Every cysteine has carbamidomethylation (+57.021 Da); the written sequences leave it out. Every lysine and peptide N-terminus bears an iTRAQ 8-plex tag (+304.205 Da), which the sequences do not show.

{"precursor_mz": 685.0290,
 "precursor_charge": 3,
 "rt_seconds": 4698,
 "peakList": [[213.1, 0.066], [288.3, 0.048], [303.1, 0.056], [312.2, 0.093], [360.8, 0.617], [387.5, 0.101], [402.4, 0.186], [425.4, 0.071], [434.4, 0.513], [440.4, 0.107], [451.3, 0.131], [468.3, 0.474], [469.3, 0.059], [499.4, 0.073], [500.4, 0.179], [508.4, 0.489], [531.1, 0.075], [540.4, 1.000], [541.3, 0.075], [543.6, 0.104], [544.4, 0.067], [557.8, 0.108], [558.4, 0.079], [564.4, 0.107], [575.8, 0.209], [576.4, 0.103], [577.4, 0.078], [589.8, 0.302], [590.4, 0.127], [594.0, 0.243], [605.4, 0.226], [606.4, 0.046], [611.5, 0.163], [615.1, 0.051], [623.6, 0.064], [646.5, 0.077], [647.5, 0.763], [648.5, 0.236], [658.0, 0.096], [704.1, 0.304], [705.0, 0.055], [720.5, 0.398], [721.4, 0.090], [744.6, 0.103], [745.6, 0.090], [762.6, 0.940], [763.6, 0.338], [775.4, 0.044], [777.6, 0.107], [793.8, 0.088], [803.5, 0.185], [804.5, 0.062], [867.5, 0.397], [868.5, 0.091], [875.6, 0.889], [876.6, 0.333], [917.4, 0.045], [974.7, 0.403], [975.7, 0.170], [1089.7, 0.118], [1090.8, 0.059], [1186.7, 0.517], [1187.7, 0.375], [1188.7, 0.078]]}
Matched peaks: 288.3 y2, 360.8 b3^2, 387.5 y3, 434.4 b4^2, 440.4 a1, 468.3 b1, 469.3 b1 iso1, 500.4 y4, 540.4 b6^2, 589.8 b7^2, 594.0 y10^2, 605.4 b2, 606.4 b2 iso1, 646.5 b8^2, 647.5 y5, 648.5 y5 iso1, 704.1 b9^2, 720.5 b3, 721.4 b3 iso1, 762.6 y6, 763.6 y6 iso1, 777.6 b10^2, 793.8 y13^2, 867.5 b4, 868.5 b4 iso1, 875.6 y7, 876.6 y7 iso1, 974.7 y8, 975.7 y8 iso1, 1089.7 y9, 1090.8 y9 iso1, 1186.7 y10, 1187.7 y10 iso1
Match: YHDM(+15.99)PDVIDFLVLR [99%]
Mods: oxidation on M4
Calculated mass: 2052.0657 Da
Share of listed intensity explained: 76%
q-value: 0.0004
Observed mass: 2052.065 Da

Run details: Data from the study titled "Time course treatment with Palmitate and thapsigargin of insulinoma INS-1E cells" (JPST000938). Organism of origin: Rattus rattus. The protease here was trypsin. Note that the data were acquired on LTQ Orbitrap Velos with CID fragmentation. Expect fragment mass errors of up to 0.5 m/z.